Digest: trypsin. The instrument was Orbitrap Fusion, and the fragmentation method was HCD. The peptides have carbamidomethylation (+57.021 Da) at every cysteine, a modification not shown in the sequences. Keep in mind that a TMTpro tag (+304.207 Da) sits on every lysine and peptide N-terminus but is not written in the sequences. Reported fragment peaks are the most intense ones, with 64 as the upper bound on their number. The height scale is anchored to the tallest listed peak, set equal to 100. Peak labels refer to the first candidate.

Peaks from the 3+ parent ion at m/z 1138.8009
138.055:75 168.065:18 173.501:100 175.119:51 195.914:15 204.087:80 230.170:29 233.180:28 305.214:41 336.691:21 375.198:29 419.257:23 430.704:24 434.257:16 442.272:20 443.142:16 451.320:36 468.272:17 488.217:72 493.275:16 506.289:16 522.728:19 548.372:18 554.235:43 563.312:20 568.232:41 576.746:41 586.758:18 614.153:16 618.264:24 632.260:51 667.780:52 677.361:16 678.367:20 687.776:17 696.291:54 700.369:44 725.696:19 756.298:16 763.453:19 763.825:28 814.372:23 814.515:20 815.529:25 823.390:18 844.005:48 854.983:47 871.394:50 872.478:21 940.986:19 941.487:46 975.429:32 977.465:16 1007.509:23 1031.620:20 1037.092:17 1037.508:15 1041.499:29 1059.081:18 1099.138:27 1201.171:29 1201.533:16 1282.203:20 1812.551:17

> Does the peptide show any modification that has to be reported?
None to report.

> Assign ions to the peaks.
y1 +R at 175.119, y3 +AE at 375.198, y6 +YFE at 814.372, y7 +G at 871.394, y9 +GL at 1041.499, y10 +C at 1201.533, b2 +GG at 419.257, b3 +S at 506.289, b4 +G at 563.312, b5 +H at 700.369, b6++ +C at 430.704, b7 +D at 975.429, b7++ at 488.217, b8++ +C at 568.232, b9++ +Q at 632.260, b10++ +A at 667.780, b11++ +G at 696.291, b11-NH3++ at 687.776, intact tag at 305.214

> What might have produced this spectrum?
GGSGHCDCQAGYGGEACGQCGLGYFEAER - 0.99

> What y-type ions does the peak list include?
y1, y3, y6, y7, y9 and y10.

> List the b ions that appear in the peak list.
b2, b3, b4, b5, b6, b7, b8, b9, b10 and b11.

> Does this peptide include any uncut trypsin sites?
Count: 0.